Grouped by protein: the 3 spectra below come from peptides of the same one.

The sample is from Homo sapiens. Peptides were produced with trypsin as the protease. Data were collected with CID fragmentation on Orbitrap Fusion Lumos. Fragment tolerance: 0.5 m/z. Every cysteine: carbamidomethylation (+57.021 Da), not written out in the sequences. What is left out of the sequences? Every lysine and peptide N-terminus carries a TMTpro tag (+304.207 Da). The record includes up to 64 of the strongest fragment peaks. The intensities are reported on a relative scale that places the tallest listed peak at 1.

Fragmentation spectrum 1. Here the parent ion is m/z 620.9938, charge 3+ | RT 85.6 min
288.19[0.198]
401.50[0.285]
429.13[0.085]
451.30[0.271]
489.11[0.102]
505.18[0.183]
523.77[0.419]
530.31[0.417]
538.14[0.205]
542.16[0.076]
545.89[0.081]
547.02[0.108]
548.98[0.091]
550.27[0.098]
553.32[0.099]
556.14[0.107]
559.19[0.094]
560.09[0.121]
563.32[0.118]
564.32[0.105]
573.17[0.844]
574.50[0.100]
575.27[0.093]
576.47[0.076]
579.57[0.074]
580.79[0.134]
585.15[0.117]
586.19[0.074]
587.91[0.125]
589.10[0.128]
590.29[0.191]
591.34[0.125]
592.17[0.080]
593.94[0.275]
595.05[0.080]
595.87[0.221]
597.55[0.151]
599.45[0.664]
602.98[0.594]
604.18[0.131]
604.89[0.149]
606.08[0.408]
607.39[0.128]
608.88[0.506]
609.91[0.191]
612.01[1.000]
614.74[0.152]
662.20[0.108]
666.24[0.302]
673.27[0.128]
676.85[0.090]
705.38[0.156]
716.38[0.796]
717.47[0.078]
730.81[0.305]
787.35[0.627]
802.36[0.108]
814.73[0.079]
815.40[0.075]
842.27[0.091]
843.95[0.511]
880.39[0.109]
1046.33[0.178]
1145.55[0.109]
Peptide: EAPAEEDVWEILR
Chance of being right: 99%
Fragment ions: 288.19 = y2; 505.18 = b2; 523.77 = b7^2; 530.31 = y4; 573.17 = b8^2; 666.24 = b9^2; 673.27 = b4; 716.38 = y5; 717.47 = y5+i; 730.81 = b10^2; 787.35 = b11^2; 802.36 = b5; 815.40 = y6; 843.95 = b12^2; 1046.33 = b7; 1145.55 = b8

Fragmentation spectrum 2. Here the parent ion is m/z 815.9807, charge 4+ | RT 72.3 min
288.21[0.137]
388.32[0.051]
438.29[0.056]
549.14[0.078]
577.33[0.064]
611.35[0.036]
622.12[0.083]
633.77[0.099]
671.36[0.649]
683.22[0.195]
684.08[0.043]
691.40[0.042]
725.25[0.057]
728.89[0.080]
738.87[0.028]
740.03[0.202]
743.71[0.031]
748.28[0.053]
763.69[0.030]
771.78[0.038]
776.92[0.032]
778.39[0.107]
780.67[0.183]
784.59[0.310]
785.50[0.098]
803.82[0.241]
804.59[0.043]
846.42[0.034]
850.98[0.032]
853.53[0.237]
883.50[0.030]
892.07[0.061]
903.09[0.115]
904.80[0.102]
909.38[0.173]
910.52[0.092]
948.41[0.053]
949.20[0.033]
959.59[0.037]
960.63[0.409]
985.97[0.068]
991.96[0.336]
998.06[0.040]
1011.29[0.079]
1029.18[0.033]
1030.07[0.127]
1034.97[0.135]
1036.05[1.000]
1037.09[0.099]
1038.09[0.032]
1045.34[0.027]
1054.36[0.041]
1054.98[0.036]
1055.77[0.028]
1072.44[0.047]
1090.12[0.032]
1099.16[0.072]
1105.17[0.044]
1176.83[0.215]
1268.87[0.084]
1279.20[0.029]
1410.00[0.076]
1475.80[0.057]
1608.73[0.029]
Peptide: EDKATLVLQVVDKPSPPQDLR
Chance of being right: 99%
Fragment ions: 288.21 = y2; 549.14 = b2; 577.33 = b5^2; 611.35 = y5-17; 633.77 = b6^2; 671.36 = y9^2; 683.22 = b7^2; 725.25 = y6; 728.89 = y10^2; 740.03 = b8^2; 778.39 = y11^2; 803.82 = b9^2; 853.53 = b10^2; 892.07 = y13^2; 903.09 = b11^2; 909.38 = y8; 910.52 = y8+i; 960.63 = b12^2; 991.96 = b19^3; 998.06 = y15^2; 1105.17 = y17^2; 1176.83 = b13^2; 1268.87 = b15^2

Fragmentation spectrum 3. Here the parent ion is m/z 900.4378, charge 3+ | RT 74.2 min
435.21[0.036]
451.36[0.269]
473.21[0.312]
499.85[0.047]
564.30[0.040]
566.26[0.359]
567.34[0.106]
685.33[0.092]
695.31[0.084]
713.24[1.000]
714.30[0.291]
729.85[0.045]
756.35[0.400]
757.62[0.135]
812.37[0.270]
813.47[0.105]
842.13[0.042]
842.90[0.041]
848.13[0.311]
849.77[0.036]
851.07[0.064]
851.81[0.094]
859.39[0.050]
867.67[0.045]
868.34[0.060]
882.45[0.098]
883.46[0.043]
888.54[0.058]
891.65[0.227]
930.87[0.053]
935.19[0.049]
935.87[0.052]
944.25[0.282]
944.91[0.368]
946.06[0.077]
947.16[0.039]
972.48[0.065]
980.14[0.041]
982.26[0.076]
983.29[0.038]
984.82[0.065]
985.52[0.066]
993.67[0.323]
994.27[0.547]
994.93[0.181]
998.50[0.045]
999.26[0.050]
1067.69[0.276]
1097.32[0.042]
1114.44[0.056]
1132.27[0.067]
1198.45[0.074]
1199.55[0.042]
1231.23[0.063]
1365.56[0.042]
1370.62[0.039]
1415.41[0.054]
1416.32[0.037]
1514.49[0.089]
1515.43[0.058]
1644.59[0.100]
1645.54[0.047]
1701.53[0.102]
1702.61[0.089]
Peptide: PAPDAPEDTGDSDEWVFDK
Chance of being right: 99%
Fragment ions: 451.36 = y1; 473.21 = b2; 499.85 = y5^2; 564.30 = y6^2; 566.26 = y2; 567.34 = y2+i; 685.33 = b4; 695.31 = y3-18; 713.24 = y3; 714.30 = y3+i; 756.35 = b5; 812.37 = y4; 813.47 = y4+i; 851.81 = b14^2; 859.39 = y12^2; 944.91 = b15^2; 972.48 = y14^2; 984.82 = b16-18^2; 994.27 = b16^2; 998.50 = y5; 1067.69 = b17^2; 1097.32 = b8; 1114.44 = y17^2; 1198.45 = b9; 1199.55 = b9+i; 1370.62 = b11; 1701.53 = b14; 1702.61 = b14+i

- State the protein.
  Myosin-binding protein C, cardiac-type (MYBPC3, Q14896).

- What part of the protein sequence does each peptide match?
  EAPAEEDVWEILR (314-326), PAPDAPEDTGDSDEWVFDK (697-715), EDKATLVLQVVDKPSPPQDLR (1053-1073).

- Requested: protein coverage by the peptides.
  They account for 53 of the protein's 1274 residues (4%).